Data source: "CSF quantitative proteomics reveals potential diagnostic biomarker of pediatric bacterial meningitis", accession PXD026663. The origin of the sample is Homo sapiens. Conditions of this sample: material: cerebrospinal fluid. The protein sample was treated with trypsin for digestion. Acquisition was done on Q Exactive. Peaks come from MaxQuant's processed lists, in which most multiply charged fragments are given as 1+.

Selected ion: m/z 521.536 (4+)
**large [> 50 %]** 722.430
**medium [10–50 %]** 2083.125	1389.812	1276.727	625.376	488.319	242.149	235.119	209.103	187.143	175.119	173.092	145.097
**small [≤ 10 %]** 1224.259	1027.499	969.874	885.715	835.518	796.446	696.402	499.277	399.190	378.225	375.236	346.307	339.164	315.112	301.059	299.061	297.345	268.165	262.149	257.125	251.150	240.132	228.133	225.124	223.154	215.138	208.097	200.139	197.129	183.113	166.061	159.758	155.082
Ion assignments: 175.119 y1 +R | 262.149 y2 +S | 375.236 y3 +L | 488.319 y4 +L | 625.376 y5 +H | 722.430 y6 +P | 835.518 y7 +L | 242.149 b2 +LQ | 225.124 b2-NH3 | 2083.125 parent | 155.082 int(GP) | 200.139 int(QV-CO) | 209.103 int(HA) | 223.154 int(LH-CO) | 228.133 int(QV) | 235.119 int(PH) | 251.150 int(LH) | 257.125 int(QQ) | 315.112 int(GPC[Carbamidomethyl])
Proposed peptide: LQQVLHAGSGPC[Carbamidomethyl]LPHLLSR (prob. 0.90)
Mods: carbamidomethylation on C12
Molecular formula: C91H151N29O25S
Calculated mass: 2082.1157 Da
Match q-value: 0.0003
Protein: Alpha-2-antiplasmin (SERPINF2, P08697)
Taxon: Homo sapiens
Neutral mass: 2082.115 Da